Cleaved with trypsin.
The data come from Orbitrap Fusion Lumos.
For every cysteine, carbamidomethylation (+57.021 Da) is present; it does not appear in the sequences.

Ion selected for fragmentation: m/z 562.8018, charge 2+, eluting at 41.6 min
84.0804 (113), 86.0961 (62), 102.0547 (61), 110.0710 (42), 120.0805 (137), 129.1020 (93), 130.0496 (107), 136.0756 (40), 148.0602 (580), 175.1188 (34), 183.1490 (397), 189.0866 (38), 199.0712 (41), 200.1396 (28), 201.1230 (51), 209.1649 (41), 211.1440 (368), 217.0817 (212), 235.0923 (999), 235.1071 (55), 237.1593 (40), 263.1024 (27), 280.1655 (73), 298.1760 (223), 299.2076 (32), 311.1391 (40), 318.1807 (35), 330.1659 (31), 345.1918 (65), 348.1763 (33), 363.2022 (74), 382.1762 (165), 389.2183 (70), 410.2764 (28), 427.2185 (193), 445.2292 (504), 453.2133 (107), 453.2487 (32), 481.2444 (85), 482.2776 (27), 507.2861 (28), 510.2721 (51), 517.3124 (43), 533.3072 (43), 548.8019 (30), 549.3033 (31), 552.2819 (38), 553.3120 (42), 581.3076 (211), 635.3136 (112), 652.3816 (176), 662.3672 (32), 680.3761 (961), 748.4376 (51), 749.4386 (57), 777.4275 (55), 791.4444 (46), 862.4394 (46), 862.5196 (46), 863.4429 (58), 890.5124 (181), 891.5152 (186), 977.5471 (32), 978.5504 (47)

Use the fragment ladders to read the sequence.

Neutral mass 1123.589 Da (precursor m/z 562.8018, 2+).

The y ladder begins at 19.018 (water plus a proton) and is read from the C-terminus:
y1 148.0602: +129.0424 = E
y2 235.0923: +87.0321 = S
y3 348.1763: +113.0840 = L/I
y4 445.2292: +97.0529 = P
Subtract the last y ion from the whole peptide (MH+): 679.37 = a gap (residues unknown)

Reading the b ions from the N-terminus, with a proton (1.007) as the start:
b2 200.1396: +199.1323 = a mass that would fit A + K
b3 363.2022: +163.0626 = Y
b4 510.2721: +147.0699 = F
b5 581.3076: +71.0355 = A
b6 680.3761: +99.0685 = V
b7 777.4275: +97.0514 = P
b8 890.5124: +113.0849 = L/I
b9 977.5471: +87.0347 = S
Remaining mass between the last b ion and MH+ - H2O: 129.04 = E

That gives {199.1323}YFAVPLSE; these steps do not settle the rest. Mass does not tell L from I, so L stands for either.

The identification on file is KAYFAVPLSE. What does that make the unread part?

199.1323 Da is KA, whose residues add up to 199.132.
Its calculated mass is 1123.591 Da, and the precursor gives 1123.589.

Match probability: 99%
Annotated peaks: Imm-K-NH3 84.0804, Imm-L/I 86.0961, Imm-E 102.0547, Imm-F 120.0805, y1-H2O 130.0496, Imm-Y 136.0756, y1 148.0602, PL-CO internal 183.1490, b2 200.1396, LS internal 201.1230, PL internal 211.1440, y2-H2O 217.0817, y2 235.0923, AY internal 235.1071, PLS-H2O internal 280.1655, PLS internal 298.1760, YF internal 311.1391, FAV internal 318.1807, y3-H2O 330.1659, b3-H2O 345.1918, y3 348.1763, b3 363.2022, AYF internal 382.1762, b7++ 389.2183, y4-H2O 427.2185, y4 445.2292, AYFA internal 453.2133, YFAV internal 481.2444, a4 482.2776, b4 510.2721, a5 553.3120, b5 581.3076, a6 652.3816, b6-H2O 662.3672, b6 680.3761, a7 749.4386, b7 777.4275, a8 862.5196, b8 890.5124, b8 M+1 891.5152, b9 977.5471